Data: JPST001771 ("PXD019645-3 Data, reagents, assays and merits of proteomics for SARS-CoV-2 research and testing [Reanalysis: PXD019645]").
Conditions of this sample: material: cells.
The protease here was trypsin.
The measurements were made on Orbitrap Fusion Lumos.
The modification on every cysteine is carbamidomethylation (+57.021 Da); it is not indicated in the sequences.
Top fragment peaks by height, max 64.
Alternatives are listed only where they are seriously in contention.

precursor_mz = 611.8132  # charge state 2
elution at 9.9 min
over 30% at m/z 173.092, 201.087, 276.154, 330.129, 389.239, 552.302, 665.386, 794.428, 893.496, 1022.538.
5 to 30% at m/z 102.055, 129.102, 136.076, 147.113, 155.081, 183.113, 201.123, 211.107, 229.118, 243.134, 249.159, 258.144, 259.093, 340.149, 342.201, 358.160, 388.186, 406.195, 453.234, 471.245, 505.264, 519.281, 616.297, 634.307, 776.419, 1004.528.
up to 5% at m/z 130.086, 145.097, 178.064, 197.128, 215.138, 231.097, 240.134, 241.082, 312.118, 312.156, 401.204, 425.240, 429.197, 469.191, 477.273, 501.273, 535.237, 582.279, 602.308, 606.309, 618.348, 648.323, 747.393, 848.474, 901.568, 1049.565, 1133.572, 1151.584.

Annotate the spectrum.
  147.113 y1 +K
  276.154 y2 +E
  389.239 y3 +L
  552.302 y4 +Y
  665.386 y5 +L
  794.428 y6 +E
  893.496 y7 +V
  1022.538 y8 +E
  1151.584 y9 +E
  201.087 b2 +AE
  330.129 b3 +E
  429.197 b4 +V
  129.102 y1-H2O
  130.086 y1-NH3
  258.144 y2-H2O
  776.419 y6-H2O
  1004.528 y8-H2O
  1133.572 y9-H2O
  312.118 b3-H2O
  173.092 a2
  401.204 a4
  201.123 internal EV-CO
  211.107 internal EV-H2O
  215.138 internal EL-CO
  229.118 internal EV
  231.097 internal EE-CO
  241.082 internal EE-H2O
  243.134 internal EL
  259.093 internal EE
  340.149 internal EEV-H2O
  342.201 internal VEL
  358.160 internal EEV
  388.186 internal ELY-H2O
  406.195 internal ELY
  471.245 internal EVEL
  505.264 internal VELY
  519.281 internal ELYL
  102.055 immonium E
  136.076 immonium Y

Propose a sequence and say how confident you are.
AEEVELYLEK
Match probability: 0.99

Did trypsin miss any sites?
No missed sites.